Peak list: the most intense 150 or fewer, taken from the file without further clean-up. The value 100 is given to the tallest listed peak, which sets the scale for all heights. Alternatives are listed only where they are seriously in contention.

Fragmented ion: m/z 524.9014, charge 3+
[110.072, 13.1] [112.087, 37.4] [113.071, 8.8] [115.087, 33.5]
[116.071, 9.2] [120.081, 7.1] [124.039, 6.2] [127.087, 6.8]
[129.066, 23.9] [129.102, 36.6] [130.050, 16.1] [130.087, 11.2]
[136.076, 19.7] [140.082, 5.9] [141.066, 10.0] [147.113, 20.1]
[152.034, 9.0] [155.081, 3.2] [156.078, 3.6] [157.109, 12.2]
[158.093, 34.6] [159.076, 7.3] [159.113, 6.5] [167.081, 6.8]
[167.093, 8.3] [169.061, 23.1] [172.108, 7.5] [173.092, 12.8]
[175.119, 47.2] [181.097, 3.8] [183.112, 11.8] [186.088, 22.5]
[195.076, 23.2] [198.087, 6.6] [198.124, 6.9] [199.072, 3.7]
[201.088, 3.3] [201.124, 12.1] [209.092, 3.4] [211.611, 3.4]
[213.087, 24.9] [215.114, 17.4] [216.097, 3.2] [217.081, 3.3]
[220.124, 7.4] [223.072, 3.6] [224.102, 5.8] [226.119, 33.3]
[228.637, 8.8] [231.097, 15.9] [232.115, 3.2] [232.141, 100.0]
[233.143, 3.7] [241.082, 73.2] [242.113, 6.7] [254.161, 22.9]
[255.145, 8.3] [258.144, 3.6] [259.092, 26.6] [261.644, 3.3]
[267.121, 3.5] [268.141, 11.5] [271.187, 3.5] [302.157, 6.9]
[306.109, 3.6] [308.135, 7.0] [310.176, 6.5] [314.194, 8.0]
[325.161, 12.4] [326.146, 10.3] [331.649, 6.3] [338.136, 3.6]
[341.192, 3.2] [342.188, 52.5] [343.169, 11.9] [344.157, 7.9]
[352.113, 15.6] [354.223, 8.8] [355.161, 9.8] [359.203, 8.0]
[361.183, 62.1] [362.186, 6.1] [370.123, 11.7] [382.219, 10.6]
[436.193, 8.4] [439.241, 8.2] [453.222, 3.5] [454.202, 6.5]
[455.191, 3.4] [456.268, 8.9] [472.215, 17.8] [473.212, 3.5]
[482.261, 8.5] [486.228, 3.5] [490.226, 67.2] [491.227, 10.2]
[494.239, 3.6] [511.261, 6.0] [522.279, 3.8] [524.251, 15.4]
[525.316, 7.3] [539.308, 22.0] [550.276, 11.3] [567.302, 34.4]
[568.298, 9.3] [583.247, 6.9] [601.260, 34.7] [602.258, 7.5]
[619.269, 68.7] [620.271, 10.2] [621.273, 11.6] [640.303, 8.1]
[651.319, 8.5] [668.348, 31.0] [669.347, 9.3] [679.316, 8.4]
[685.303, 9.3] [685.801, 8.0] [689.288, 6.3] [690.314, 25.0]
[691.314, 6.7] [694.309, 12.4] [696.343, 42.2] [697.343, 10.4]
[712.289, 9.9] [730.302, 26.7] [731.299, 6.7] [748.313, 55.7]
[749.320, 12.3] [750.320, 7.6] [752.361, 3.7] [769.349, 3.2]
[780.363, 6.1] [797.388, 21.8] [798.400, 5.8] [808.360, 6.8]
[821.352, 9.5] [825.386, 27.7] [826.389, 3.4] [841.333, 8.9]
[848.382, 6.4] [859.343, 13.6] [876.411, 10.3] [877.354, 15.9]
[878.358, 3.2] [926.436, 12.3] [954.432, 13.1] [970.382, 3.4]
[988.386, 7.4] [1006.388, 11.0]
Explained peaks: 175.12 -> y1; 232.14 -> y2; 361.18 -> y3; 181.10 -> y3^2; 490.23 -> y4; 619.27 -> y5; 748.31 -> y6; 877.35 -> y7; 1006.39 -> y8; 694.31 -> y11^2; 186.09 -> b2; 342.19 -> b3; 439.24 -> b4; 220.12 -> b4^2; 567.30 -> b5; 696.34 -> b6; 825.39 -> b7; 954.43 -> b8; 157.11 -> y1-18; 215.11 -> y2-17; 343.17 -> y3-18; 344.16 -> y3-17; 472.22 -> y4-18; 601.26 -> y5-18; 730.30 -> y6-18; 859.34 -> y7-18; 988.39 -> y8-18; 685.30 -> y11-18^2; 169.06 -> b2-17; 325.16 -> b3-17; 211.61 -> b4-17^2; 550.28 -> b5-17; 679.32 -> b6-17; 808.36 -> b7-17; 158.09 -> a2; 314.19 -> a3; 539.31 -> a5; 668.35 -> a6; 797.39 -> a7; 926.44 -> a8; 198.12 -> internal PQ-28; 226.12 -> internal PQ; 231.10 -> internal EE-28; 241.08 -> internal EE-18; 254.16 -> internal RP; 259.09 -> internal EE; 355.16 -> internal PQE; 382.22 -> internal QRP; 511.26 -> internal RPQE; 112.09 -> Imm-R-17; 233.14 -> y2 isotope; 362.19 -> y3 isotope; 491.23 -> y4 isotope; 602.26 -> y5-18 isotope; 620.27 -> y5 isotope; 669.35 -> a6 isotope; 685.80 -> y11-18^2 isotope; 697.34 -> b6 isotope; 731.30 -> y6-18 isotope; 749.32 -> y6 isotope; 750.32 -> y6 2nd isotope; 826.39 -> b7 isotope; 878.36 -> y7 isotope
First choice: GQRPQEEEEEEGR, 0.99
Mods: none
Calculated monoisotopic mass: 1571.6812 Da
Precursor error: +0.7 ppm
Share of listed intensity explained: 64%
Precursor neutral mass: 1571.682 Da

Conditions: Organism(s): Arabidopsis thaliana. The study follows Arabidopsis seed germination over 72 hours, from dry seed through 24, 36, 48, 60 and 72 hours after imbibition. It focuses on the heat-stable proteome, including late embryogenesis abundant proteins, alongside primary metabolites. Three biological replicates per time point were used for proteomics. Conditions of this sample: strain: Col-0; genotype: wild type; extract: heat-stable protein fraction. Protein cleavage by trypsin. Instrument: Q Exactive HF (fragmentation by HCD).